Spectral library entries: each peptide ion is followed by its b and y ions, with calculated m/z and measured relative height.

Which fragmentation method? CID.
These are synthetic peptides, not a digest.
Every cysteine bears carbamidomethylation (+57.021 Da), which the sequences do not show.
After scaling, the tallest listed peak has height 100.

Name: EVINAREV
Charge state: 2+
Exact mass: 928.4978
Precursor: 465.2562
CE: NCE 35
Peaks
588.3100	100% y5
456.2453	74% b4
351.2007	73% y6^2
406.7167	55% b7^2
403.2299	50% y3
474.2671	47% y4
701.3940	39% y6
342.2024	36% b3
229.1183	26% b2
812.4261	15% b7
527.2824	5% b5
683.3835	5% b6
247.1288	4% y2
294.6586	4% y5^2

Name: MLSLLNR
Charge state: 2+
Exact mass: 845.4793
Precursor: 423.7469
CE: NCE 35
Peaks
602.3621	100% y5
245.1318	34% b2
402.2459	17% y3
515.3300	9% y4
715.4461	9% y6
289.1619	6% y2
332.1638	5% b3
558.3320	3% b5
175.1190	2% y1
358.2267	2% y6^2
445.2479	2% b4
301.6847	1% y5^2

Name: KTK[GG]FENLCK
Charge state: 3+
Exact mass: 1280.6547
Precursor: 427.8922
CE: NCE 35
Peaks
534.2704	100% y4
374.7030	39% b5^2
405.6944	37% y6^2
420.2275	34% y3
307.1435	26% y2
663.3130	24% y5
310.1818	23% b4^2
577.2872	23% y8^2
472.2878	21% b3
619.3562	14% b4
267.6389	13% y4^2
147.1128	11% y1
568.2819	11% b8^2
488.2665	10% b7^2
230.1499	9% b2
526.7633	8% y7^2
236.6475	7% b3^2
748.3988	7% b5
332.1602	5% y5^2
810.3815	5% y6
210.6174	1% y3^2

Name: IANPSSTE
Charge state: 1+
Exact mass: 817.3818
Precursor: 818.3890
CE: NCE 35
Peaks
520.2249	100% y5
634.2679	36% y6
671.3359	21% b7
570.2882	16% b6
483.2562	9% b5
299.1714	3% b3
336.1401	2% y3
396.2242	1% b4

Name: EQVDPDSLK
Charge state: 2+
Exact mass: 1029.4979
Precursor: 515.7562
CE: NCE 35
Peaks
559.3086	100% y5
674.3356	54% y6
773.4039	20% y7
258.1085	3% b2
347.2289	3% y3
451.2349	3% y8^2
260.1969	2% y2
387.2056	2% y7^2
462.2558	2% y4

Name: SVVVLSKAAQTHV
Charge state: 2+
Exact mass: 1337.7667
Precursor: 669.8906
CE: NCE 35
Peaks
841.4526	100% y8
626.3256	95% y6
611.3511	89% b12^2
576.8404	82% y11^2
954.5367	74% y9
527.3062	57% y10^2
385.2445	53% b4
555.2885	45% y5
286.1761	40% b3
754.4206	39% y7
784.4927	32% b8
1053.6051	32% y10
983.5884	27% b10
498.3286	25% b5
855.5298	25% b9
356.1928	20% y3
484.2514	20% y4
1084.6361	20% b11
585.3607	19% b6
477.7720	18% y9^2
255.1452	17% y2
357.2314	17% b7^2
1152.6736	10% y11
542.8217	9% b11^2
428.2686	7% b9^2
421.2299	6% y8^2
713.4556	6% b7
1221.6949	6% b12
377.7140	3% y7^2
392.7500	2% b8^2
492.2979	1% b10^2

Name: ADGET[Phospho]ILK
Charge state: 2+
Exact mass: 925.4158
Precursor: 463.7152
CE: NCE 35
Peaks
740.3590	100% y6
187.0713	37% b2
554.1494	26% b5
428.1966	24% y7^2
147.1128	15% y1
260.1969	15% y2
373.1354	14% b4
370.6831	11% y6^2
780.3175	11% b7
683.3375	9% y5
855.3859	9% y7
244.0928	8% b3
277.6511	7% y4^2
342.1724	5% y5^2
667.2335	3% b6

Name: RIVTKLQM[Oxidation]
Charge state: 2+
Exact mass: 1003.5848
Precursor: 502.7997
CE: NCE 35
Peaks
470.3085	100% b4
711.4875	13% b6
598.4035	11% b5
839.5461	8% b7
420.2767	6% b7^2
166.0532	5% y1
369.2609	5% b3
294.1118	3% y2
407.1959	3% y3
368.2071	2% y6^2
535.2908	2% y4
636.3385	2% y5
848.4910	2% y7
356.2474	1% b6^2
735.4069	1% y6

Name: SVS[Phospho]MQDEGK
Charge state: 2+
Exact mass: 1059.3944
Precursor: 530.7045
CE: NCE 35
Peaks
874.3012	100% y7
187.1077	20% b2
448.2038	17% y4
576.2624	17% y5
707.3029	13% y6
354.1061	9% b3
487.1884	9% y8^2
333.1768	8% y3
437.6543	8% y7^2
728.2321	8% b6
204.1343	7% y2
485.1466	7% b4
613.2051	6% b5
857.2747	4% b7
914.2961	2% b8
288.6348	1% y5^2

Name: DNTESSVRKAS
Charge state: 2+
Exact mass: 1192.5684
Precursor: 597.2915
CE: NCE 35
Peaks
544.7702	100% b10^2
539.7780	67% y10^2
734.4155	63% y7
482.7565	38% y9^2
863.4581	19% y8
461.2831	14% y4
647.3835	13% y6
331.1248	12% b3
560.3515	12% y5
964.5058	10% y9
889.4010	9% b8
230.0771	8% b2
509.2516	7% b9^2
460.1674	6% b4
432.2327	4% y8^2
1017.4960	4% b9
305.1819	2% y3
367.7114	2% y7^2
733.2999	2% b7
177.0870	1% y2
634.2314	1% b6

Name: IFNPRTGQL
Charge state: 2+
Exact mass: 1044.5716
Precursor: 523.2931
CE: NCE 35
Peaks
785.4265	100% y7
671.3835	77% y6
261.1598	37% b2
786.4257	31% b7
375.2027	28% b3
393.2169	20% y7^2
457.7458	18% b8^2
466.7511	15% y8^2
418.2296	6% y4
932.4948	6% y8
574.3307	4% y5
628.3566	4% b5
287.6690	2% y5^2
336.1954	2% y6^2
472.2554	2% b4
729.4042	2% b6
914.4843	2% b8
365.2057	1% b6^2